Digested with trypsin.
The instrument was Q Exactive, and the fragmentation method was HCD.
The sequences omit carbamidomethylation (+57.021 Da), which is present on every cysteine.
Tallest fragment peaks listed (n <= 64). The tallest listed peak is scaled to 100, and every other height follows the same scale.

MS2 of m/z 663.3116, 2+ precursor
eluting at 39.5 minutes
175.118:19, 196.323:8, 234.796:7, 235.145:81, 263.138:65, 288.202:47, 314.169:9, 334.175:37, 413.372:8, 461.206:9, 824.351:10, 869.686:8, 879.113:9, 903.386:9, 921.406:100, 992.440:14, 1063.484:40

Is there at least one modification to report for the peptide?
Modifications to report: none.

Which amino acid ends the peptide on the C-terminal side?
R, that is, arginine.

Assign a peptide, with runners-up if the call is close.
YVAAPSSSCDLR, 99%

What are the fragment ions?
m/z 175.118: y1+
m/z 288.202: y2+
m/z 824.351: y7+
m/z 921.406: y8+
m/z 461.206: y8++
m/z 992.440: y9+
m/z 1063.484: y10+
m/z 263.138: b2+
m/z 334.175: b3+
m/z 903.386: y8-H2O+
m/z 235.145: a2+